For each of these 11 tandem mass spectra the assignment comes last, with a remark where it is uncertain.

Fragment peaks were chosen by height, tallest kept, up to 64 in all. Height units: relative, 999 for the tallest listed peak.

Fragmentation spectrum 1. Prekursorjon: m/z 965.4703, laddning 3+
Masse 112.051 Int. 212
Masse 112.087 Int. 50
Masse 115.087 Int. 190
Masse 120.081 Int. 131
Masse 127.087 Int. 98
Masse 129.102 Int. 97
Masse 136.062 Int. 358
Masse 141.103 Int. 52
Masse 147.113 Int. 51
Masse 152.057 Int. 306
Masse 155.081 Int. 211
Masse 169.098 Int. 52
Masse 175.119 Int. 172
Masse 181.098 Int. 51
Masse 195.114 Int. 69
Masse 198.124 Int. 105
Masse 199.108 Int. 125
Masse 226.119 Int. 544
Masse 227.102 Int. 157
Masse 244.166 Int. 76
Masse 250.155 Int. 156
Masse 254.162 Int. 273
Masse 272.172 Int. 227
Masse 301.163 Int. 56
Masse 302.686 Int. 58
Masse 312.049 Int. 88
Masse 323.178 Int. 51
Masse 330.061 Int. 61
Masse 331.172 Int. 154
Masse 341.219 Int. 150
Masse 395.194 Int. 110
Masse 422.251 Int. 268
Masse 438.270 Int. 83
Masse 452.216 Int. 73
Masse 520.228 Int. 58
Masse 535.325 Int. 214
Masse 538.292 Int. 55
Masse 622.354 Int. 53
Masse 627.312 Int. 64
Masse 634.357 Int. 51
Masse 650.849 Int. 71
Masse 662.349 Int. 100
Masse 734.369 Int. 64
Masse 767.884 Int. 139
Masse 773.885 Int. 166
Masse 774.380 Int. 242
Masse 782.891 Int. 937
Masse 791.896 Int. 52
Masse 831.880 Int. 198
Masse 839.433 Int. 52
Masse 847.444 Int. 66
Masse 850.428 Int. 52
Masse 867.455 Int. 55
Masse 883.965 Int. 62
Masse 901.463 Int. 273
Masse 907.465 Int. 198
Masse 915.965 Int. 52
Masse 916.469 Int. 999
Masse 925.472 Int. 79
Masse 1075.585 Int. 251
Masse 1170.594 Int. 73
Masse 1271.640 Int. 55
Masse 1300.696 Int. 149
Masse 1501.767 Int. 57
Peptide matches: {"RPS[Phospho]VPEQAPTPEPQPQPEVQSPPPPK": "very likely, 95%"}
Peak identities: 112.087 (R-NH3 immonium), 129.102 (y1-H2O), 147.113 (y1), 244.166 (y2), 254.162 (b2), 341.219 (y3), 422.251 (b4-H3PO4), 438.270 (y4), 452.216 (internal PEPQ), 520.228 (b4), 535.325 (y5), 538.292 (y10 2+), 622.354 (y6), 650.849 (y12 2+), 847.444 (b8-H3PO4), 867.455 (y16-H2O 2+), 1075.585 (y10), 1271.640 (b12-H3PO4), 1300.696 (y12)

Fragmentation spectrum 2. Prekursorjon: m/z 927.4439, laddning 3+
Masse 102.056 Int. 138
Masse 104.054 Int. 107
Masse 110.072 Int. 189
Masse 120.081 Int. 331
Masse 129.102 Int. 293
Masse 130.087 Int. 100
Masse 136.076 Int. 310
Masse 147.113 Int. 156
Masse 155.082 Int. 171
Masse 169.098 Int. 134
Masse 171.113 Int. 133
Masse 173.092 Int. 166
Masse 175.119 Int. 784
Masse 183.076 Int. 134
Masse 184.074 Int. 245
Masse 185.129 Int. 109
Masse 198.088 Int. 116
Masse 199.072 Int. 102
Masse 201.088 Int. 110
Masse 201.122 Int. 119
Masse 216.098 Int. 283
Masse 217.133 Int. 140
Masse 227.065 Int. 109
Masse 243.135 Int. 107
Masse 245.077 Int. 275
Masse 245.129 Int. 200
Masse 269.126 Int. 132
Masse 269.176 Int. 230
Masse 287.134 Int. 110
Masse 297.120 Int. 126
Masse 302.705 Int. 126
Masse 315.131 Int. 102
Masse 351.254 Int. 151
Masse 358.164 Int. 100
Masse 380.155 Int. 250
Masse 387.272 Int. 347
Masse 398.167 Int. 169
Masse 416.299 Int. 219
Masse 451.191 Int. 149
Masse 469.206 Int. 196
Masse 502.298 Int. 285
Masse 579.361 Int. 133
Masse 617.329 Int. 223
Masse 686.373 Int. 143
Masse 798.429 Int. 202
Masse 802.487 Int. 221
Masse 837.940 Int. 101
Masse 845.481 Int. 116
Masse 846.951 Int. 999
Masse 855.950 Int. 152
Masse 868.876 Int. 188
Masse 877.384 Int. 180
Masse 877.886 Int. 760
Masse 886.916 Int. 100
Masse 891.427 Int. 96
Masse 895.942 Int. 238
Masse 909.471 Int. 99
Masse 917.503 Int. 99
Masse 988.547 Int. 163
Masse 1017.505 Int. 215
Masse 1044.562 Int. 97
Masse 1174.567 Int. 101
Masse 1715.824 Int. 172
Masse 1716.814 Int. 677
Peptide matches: {"EANTALEFNPPAS[Phospho]QEIADASIDKLR": "very likely, 90%"}
Peak identities: 102.056 (a1), 120.081 (F immonium), 173.092 (a2), 175.119 (y1), 183.076 (b2-H2O), 201.088 (b2), 287.134 (a3), 297.120 (b3-H2O), 315.131 (b3), 398.167 (b4-H2O), 416.299 (y3), 469.206 (b5-H2O), 798.429 (y15-H3PO4 2+), 802.487 (y7), 846.951 (y16-H3PO4 2+), 895.942 (y16 2+), 917.503 (y8), 988.547 (y9), 1174.567 (y21-NH3 2+)

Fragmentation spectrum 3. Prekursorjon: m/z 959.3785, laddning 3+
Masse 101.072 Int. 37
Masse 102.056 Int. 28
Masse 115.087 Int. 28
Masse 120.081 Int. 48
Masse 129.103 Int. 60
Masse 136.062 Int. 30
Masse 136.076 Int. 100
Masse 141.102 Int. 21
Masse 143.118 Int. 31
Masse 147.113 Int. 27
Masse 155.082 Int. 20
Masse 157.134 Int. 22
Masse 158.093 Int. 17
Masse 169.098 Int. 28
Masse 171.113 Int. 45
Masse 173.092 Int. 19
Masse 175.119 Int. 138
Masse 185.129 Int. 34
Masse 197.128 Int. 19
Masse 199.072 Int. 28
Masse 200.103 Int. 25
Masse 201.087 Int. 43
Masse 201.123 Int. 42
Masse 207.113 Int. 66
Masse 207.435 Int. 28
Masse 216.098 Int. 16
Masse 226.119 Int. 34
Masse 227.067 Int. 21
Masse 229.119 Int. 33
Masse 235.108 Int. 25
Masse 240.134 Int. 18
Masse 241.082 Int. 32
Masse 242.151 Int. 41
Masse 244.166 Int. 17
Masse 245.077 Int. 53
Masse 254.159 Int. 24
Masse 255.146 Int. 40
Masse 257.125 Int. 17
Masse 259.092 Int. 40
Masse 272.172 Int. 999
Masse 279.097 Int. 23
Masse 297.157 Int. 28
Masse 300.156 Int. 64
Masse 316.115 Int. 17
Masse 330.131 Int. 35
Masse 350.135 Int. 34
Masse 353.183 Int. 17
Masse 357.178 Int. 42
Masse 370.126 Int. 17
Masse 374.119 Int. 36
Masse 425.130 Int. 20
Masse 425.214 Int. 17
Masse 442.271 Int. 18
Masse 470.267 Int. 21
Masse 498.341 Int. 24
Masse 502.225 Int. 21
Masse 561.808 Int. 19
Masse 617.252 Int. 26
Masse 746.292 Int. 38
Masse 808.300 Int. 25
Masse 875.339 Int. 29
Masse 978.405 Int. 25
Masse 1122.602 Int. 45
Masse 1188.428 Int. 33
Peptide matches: {"AYDEEEALGLADLAEDS[Phospho]EEEDDDPR": "very likely, 90%"}
Peak identities: 102.056 (E immonium), 136.076 (Y immonium), 143.118 (internal LG-CO), 157.134 (internal AL-CO), 158.093 (y1-NH3), 171.113 (internal LG), 173.092 (internal EA-CO), 175.119 (y1), 185.129 (internal AL), 201.087 (internal EA), 201.123 (internal DL-CO), 207.113 (a2), 227.067 (internal DE-H2O), 229.119 (internal DL), 235.108 (b2), 241.082 (internal EE-H2O), 242.151 (internal ALG), 245.077 (internal DE), 254.159 (y2-H2O), 255.146 (y2-NH3), 259.092 (internal EE), 272.172 (y2), 279.097 (internal YD), 300.156 (internal LAD), 316.115 (internal AED), 330.131 (internal EEA), 350.135 (b3), 357.178 (internal GLAD), 374.119 (internal DEE), 502.225 (y4), 617.252 (y5), 746.292 (y6), 808.300 (b7), 875.339 (y7), 978.405 (b9), 1188.428 (y10-H3PO4)

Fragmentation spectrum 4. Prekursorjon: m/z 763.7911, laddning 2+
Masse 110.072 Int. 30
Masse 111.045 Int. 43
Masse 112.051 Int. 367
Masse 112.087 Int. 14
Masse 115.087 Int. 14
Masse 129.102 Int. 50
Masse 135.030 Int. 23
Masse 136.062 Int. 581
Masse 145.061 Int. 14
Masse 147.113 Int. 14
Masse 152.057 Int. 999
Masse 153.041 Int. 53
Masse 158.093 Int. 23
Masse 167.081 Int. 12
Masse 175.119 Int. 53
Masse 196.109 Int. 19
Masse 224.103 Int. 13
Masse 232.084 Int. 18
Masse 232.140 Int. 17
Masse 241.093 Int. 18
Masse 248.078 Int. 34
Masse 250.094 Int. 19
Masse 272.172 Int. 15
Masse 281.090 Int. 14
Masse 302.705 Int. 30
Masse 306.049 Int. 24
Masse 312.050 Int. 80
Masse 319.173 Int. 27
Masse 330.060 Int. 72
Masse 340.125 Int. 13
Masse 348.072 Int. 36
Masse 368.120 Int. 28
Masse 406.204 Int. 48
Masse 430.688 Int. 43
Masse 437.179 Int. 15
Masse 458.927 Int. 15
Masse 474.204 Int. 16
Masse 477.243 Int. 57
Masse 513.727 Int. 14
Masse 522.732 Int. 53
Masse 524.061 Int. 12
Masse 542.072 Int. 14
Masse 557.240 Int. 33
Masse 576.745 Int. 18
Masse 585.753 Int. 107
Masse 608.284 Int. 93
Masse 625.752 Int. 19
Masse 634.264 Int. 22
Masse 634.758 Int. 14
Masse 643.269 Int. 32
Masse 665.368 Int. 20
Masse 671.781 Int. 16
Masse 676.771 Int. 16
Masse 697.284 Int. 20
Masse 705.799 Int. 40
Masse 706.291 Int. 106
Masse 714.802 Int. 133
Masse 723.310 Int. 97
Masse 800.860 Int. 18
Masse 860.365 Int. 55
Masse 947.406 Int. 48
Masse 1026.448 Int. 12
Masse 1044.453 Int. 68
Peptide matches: {"SGNGS[Phospho]PSHDMASSGR": "near certain, 99%"}
Peak identities: 110.072 (H immonium), 112.087 (R-NH3 immonium), 145.061 (b2), 158.093 (y1-NH3), 175.119 (y1), 232.140 (y2), 241.093 (b3-H2O), 319.173 (y3), 340.125 (internal SHD), 406.204 (y4), 430.688 (y8 2+), 437.179 (internal PSHD), 474.204 (y9 2+), 477.243 (y5), 513.727 (y10-H2O 2+), 522.732 (y10 2+), 557.240 (y11-H3PO4 2+), 585.753 (y12-H3PO4 2+), 608.284 (y6), 706.291 (b8-H3PO4), 714.802 (prec-H3PO4 2+), 723.310 (y7), 860.365 (y8), 947.406 (y9), 1026.448 (y10-H2O), 1044.453 (y10)

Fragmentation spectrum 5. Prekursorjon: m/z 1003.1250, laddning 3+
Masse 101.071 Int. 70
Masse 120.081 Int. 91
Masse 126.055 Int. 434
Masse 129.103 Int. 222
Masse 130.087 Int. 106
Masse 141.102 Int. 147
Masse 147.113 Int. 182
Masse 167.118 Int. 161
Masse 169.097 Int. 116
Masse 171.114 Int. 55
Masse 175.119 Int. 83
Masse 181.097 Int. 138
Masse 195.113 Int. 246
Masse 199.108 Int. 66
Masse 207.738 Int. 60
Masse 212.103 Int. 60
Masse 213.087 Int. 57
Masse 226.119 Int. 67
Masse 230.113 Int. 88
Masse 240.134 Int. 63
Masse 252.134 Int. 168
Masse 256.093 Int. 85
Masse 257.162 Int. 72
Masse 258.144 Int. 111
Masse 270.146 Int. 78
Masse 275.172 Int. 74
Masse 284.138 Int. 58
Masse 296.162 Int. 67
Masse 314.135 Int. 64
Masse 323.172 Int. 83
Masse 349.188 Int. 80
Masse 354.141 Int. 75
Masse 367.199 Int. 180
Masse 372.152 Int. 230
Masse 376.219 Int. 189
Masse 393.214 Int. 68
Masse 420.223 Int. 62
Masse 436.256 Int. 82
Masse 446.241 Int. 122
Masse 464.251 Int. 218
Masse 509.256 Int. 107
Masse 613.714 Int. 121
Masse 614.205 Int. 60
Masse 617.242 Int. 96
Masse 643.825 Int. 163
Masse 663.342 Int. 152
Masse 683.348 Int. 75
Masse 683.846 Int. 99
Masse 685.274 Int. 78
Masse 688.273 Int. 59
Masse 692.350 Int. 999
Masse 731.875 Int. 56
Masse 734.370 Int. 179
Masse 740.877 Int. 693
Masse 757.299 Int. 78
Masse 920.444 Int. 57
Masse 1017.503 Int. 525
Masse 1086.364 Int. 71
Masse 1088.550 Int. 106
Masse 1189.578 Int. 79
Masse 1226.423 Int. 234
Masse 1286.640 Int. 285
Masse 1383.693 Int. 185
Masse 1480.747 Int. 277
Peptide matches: {"SGSGT[Phospho]PDTTSDASVLAPPPTAPWAGTETQK": "toss-up, 60%", "SGS[Phospho]GTPDTTSDASVLAPPPTAPWAGTETQK": "long shot, 15%", "S[Phospho]GSGTPDTTSDASVLAPPPTAPWAGTETQK": "long shot, 10%", "SGSGTPDTTS[Phospho]DASVLAPPPTAPWAGTETQK": "long shot, 5%"}
The peaks do not settle the modification site.
Peak identities (top candidate): 101.071 (Q immonium), 129.103 (y1-H2O), 130.087 (y1-NH3), 141.102 (internal AP-CO), 147.113 (y1), 167.118 (internal PP-CO), 169.097 (internal AP), 171.114 (internal PT-CO), 181.097 (internal PT-H2O), 195.113 (internal PP), 199.108 (internal PT), 212.103 (internal TQ-H2O), 213.087 (internal PD), 230.113 (internal TQ), 252.134 (internal PTA-H2O), 257.162 (y2-H2O), 258.144 (y2-NH3), 270.146 (internal PTA), 275.172 (y2), 284.138 (internal PW), 296.162 (internal PPT), 314.135 (internal PDT), 367.199 (internal PPTA), 372.152 (b5-H3PO4), 376.219 (y3), 393.214 (internal PPPT), 464.251 (internal PPPTA), 509.256 (y9 2+), 617.242 (internal PDTTSD), 643.825 (y12 2+), 683.348 (y13-H2O 2+), 683.846 (y13-H2O 2+ iso1), 685.274 (b8-H3PO4), 692.350 (y13 2+), 731.875 (y14-H2O 2+), 734.370 (y7), 740.877 (y14 2+), 920.444 (y8), 1017.503 (y9), 1086.364 (b11), 1189.578 (y11), 1226.423 (b13-H2O), 1286.640 (y12), 1383.693 (y13), 1480.747 (y14)

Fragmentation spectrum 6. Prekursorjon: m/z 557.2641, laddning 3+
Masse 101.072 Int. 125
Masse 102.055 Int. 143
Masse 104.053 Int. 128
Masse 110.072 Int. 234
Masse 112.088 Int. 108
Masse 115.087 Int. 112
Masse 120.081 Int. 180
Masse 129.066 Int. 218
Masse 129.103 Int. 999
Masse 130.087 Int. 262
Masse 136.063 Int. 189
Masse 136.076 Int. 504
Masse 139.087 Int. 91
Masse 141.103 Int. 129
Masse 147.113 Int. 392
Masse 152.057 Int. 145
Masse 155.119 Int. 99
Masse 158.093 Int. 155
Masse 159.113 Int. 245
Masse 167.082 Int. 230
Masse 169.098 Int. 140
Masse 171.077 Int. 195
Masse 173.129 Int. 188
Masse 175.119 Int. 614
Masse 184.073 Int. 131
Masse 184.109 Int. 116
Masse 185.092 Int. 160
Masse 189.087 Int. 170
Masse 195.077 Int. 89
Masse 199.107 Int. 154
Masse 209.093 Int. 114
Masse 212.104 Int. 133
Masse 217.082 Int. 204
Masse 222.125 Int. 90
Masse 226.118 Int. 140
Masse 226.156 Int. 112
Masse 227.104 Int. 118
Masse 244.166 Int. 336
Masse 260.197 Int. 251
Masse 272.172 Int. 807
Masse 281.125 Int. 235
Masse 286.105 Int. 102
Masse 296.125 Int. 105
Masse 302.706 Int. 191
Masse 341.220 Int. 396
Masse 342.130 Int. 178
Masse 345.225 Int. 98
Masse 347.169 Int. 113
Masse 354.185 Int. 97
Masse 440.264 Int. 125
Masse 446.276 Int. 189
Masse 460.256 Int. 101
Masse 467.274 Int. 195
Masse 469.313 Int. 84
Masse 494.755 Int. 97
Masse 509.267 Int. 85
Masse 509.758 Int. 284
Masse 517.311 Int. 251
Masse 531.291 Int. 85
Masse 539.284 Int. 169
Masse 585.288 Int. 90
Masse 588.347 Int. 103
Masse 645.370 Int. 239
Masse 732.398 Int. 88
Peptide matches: {"ARGS[Phospho]ISNDGSGAATGIR": "likely, 75%", "ARGSIS[Phospho]NDGSGAATGIR": "long shot, 15%"}
The peaks do not settle the modification site.
Peak identities (top candidate): 112.088 (R-NH3 immonium), 158.093 (y1-NH3), 175.119 (y1), 345.225 (y3), 354.185 (b4-H3PO4), 446.276 (y4), 467.274 (b5-H3PO4), 517.311 (y5), 588.347 (y6), 645.370 (y7), 732.398 (y8)

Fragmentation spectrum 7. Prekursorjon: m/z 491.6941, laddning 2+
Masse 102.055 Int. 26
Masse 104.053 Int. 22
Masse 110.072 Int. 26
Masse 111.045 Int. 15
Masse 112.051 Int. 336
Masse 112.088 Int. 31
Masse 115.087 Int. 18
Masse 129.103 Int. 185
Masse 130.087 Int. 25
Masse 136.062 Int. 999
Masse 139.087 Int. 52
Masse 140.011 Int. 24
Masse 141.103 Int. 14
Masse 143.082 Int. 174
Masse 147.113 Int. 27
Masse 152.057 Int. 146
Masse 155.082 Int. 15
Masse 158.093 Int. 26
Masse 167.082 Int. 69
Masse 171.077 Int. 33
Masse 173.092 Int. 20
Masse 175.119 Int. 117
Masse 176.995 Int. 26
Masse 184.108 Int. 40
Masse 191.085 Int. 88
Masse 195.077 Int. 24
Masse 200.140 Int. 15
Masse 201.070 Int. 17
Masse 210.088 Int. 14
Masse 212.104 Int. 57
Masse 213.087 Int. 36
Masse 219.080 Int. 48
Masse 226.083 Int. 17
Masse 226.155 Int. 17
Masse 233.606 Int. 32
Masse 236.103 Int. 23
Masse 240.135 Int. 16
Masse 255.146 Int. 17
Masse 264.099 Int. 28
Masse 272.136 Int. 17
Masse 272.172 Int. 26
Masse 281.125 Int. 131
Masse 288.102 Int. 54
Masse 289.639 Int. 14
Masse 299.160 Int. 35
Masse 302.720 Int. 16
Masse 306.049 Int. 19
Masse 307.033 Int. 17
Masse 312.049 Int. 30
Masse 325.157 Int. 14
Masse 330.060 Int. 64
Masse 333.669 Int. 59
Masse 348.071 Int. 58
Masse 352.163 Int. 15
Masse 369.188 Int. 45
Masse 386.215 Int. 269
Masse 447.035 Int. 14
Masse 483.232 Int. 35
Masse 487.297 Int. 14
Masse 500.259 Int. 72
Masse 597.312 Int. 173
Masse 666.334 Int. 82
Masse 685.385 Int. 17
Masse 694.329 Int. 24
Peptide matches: {"SMS[Phospho]PNPNR": "near certain, 99%"}
Peak identities: 104.053 (M immonium), 112.088 (R-NH3 immonium), 158.093 (y1-NH3), 175.119 (y1), 191.085 (a2), 201.070 (b2-H2O), 219.080 (b2), 272.136 (y2-NH3), 288.102 (b3-H3PO4), 299.160 (y5 2+), 333.669 (y6-H3PO4 2+), 369.188 (y3-NH3), 386.215 (y3), 483.232 (y4-NH3), 500.259 (y4), 597.312 (y5), 666.334 (y6-H3PO4)

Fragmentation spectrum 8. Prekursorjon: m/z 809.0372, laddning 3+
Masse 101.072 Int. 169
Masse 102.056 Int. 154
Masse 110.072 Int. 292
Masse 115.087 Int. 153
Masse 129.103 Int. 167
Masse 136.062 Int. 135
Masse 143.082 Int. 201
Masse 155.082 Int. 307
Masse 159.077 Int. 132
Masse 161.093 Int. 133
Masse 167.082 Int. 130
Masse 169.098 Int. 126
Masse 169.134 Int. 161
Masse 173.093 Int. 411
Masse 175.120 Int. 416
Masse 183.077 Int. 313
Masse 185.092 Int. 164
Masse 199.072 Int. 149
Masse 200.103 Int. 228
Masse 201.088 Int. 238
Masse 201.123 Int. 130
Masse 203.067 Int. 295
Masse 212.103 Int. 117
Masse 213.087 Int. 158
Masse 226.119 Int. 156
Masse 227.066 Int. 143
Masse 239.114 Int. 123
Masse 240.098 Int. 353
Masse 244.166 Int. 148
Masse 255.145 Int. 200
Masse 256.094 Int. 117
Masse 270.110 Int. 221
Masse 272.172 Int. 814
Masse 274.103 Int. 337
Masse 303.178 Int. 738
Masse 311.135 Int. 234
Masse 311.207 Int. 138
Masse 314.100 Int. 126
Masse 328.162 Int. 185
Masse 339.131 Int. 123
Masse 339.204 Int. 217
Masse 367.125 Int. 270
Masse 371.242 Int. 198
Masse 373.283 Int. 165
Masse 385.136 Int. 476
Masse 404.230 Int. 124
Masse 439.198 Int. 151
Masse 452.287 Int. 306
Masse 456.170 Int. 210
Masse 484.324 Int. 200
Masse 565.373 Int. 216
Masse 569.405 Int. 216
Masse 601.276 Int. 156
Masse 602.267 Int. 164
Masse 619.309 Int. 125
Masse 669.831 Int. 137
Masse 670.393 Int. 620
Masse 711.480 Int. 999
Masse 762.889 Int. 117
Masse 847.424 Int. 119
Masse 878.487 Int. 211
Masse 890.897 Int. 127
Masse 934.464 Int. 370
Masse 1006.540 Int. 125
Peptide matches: {"QQAQYPSPDIS[Phospho]PVSTQSIDQR": "very likely, 85%", "other": "long shot, 15%"}
Peak identities: 101.072 (a1), 175.120 (y1), 239.114 (b2-H2O), 240.098 (b2-NH3), 303.178 (y2), 311.135 (b3-NH3), 328.162 (b3), 439.198 (b4-NH3), 601.276 (b5-H2O), 602.267 (b5-NH3), 762.889 (y14-H3PO4 2+), 847.424 (y7), 934.464 (y8)

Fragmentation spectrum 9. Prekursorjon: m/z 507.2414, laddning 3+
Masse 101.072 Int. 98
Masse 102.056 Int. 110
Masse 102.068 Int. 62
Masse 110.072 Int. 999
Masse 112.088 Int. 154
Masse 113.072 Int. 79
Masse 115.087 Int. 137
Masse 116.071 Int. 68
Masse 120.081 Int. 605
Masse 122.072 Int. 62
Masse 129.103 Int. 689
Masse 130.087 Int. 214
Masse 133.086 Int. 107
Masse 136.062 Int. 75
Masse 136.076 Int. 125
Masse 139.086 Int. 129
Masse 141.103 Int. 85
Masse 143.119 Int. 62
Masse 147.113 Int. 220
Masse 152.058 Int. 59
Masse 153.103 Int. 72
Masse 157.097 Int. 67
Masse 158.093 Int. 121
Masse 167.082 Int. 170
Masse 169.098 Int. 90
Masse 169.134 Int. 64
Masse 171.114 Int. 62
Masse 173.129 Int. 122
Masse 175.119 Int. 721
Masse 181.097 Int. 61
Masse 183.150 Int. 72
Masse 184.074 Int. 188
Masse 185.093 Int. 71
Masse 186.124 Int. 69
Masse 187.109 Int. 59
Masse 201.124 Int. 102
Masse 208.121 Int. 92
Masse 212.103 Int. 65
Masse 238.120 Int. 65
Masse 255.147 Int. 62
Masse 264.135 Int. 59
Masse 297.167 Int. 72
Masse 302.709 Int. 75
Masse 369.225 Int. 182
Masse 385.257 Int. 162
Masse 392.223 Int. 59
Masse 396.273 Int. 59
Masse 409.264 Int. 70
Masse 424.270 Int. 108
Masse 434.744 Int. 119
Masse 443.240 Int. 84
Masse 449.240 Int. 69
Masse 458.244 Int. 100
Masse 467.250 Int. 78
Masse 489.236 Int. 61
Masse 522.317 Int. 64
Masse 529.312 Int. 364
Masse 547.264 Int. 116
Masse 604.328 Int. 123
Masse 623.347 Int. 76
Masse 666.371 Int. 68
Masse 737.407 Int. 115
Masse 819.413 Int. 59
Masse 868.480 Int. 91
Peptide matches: {"KS[Phospho]SM[Oxidation]PNLHPSGIR": "toss-up, 55%", "KSS[Phospho]M[Oxidation]PNLHPSGIR": "long shot, 35%"}
The peaks do not settle the modification site.
Peak identities (top candidate): 110.072 (H immonium), 112.088 (R-NH3 immonium), 158.093 (y1-NH3), 175.119 (y1), 208.121 (y4-NH3 2+), 529.312 (y5), 666.371 (y6)

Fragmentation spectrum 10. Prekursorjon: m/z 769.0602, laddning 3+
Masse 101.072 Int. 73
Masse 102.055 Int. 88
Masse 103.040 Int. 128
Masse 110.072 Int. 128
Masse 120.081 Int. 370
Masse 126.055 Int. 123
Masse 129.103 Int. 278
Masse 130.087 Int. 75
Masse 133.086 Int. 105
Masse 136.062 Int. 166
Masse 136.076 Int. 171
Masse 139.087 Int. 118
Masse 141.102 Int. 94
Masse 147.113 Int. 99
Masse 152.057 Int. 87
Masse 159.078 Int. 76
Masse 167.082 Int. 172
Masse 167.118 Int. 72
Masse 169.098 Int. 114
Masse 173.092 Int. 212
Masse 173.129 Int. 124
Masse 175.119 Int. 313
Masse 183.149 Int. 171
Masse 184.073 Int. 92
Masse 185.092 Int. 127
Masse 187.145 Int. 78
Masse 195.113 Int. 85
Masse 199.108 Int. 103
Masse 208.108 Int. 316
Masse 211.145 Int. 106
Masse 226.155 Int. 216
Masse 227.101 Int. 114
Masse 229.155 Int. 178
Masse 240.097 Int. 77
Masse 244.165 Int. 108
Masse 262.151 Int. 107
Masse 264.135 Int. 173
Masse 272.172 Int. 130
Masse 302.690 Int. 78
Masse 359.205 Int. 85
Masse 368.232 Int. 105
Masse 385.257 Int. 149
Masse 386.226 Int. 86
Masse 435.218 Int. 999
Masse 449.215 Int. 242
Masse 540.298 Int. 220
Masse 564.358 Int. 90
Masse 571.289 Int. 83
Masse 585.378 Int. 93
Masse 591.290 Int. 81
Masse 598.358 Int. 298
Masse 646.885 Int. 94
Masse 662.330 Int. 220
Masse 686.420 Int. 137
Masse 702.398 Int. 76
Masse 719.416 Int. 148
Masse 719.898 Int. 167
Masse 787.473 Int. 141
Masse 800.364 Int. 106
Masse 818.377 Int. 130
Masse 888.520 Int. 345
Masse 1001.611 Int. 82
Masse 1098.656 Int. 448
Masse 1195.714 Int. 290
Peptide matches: {"KPS[Phospho]VVASS[Phospho]PPPPITTTSIPIR": "likely, 75%", "KPS[Phospho]VVAS[Phospho]SPPPPITTTSIPIR": "long shot, 20%"}
The peaks do not settle the modification site.
Peak identities (top candidate): 175.119 (y1), 226.155 (b2), 368.232 (y3-NH3), 385.257 (y3), 564.358 (b6-H3PO4), 585.378 (y5), 591.290 (b5), 598.358 (y11 2+), 646.885 (y12 2+), 662.330 (b6), 686.420 (y6), 787.473 (y7), 818.377 (b8-H3PO4), 888.520 (y8), 1001.611 (y9), 1098.656 (y10), 1195.714 (y11)

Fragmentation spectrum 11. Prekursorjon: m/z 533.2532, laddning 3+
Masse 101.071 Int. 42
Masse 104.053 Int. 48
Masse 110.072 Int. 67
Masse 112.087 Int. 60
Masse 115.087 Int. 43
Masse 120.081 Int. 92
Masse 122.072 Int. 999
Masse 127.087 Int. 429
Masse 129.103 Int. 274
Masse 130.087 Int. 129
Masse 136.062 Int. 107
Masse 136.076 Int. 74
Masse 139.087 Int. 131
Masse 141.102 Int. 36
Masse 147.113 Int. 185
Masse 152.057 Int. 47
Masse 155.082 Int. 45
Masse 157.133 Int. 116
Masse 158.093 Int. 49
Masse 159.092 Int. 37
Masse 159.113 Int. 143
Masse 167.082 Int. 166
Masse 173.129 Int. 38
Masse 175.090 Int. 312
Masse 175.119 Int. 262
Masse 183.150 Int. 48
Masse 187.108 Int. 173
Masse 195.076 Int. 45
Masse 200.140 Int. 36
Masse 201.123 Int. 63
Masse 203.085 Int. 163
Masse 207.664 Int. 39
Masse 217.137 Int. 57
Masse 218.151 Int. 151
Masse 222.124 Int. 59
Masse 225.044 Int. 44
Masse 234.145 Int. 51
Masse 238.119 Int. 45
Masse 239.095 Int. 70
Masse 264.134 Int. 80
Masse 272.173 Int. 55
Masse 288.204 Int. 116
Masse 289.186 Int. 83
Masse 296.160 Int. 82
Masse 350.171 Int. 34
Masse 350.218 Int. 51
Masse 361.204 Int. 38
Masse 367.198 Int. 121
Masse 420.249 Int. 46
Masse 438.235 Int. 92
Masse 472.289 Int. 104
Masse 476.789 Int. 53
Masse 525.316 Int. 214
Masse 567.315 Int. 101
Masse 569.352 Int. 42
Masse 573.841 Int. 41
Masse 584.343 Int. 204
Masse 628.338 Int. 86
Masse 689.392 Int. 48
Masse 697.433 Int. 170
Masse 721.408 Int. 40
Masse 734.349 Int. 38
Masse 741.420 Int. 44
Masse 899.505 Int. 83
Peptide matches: {"ALGGS[Phospho]EAGWTSTKPR": "very likely, 85%", "other": "long shot, 15%"}
Peak identities: 112.087 (R-NH3 immonium), 157.133 (a2), 158.093 (y1-NH3), 159.092 (W immonium), 175.119 (y1), 272.173 (y2), 438.235 (y7 2+), 689.392 (y6)

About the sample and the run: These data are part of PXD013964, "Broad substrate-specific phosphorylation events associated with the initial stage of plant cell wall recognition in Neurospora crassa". Sample: Neurospora crassa. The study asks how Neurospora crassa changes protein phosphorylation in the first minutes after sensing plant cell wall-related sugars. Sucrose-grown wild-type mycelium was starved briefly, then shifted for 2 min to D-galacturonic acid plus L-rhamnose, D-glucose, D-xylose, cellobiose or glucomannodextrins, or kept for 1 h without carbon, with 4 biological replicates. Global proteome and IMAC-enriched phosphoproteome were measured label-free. The sample was digested using trypsin. Instrument | Q Exactive.